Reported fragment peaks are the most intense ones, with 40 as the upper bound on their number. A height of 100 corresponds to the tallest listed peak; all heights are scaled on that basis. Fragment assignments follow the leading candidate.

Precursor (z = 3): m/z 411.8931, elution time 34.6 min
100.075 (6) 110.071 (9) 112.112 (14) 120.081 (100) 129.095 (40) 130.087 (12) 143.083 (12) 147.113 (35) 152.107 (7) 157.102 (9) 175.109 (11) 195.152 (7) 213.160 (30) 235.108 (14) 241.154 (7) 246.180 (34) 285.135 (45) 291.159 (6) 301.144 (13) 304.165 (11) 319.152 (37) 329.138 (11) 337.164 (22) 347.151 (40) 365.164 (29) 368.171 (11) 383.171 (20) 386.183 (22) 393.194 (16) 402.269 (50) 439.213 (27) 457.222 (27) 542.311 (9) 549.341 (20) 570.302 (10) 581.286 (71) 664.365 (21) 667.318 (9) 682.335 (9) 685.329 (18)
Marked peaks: y(1) (147.113) | y(2) (246.180) | y(4) (402.269) | y(5) (549.341) | y(6) (664.365) | b(2) (285.135) | b(3) (386.183) | b(4) (457.222) | b(5) (570.302) | b(6) (685.329) | y(1)-NH3 (130.087) | b(3)-H2O (368.171) | b(4)-H2O (439.213) | b(6)-H2O (667.318) | a(5) (542.311) | int(FGV) (304.165) | immonium H (110.071) | immonium F (120.081)
Sequences that fit:
1) FHTAIDFGVVK	near certain
Mods: none
Mass error: +1.7 ppm
Matched intensity: 52%
Cleavages seen: 8 of 10
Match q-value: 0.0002
Observed mass: 1232.657 Da
Specificity: one end was not made by the enzyme
Stretches of unproven order: F1-H2, G8-V9

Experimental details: The peptides come from proteins digested with trypsin.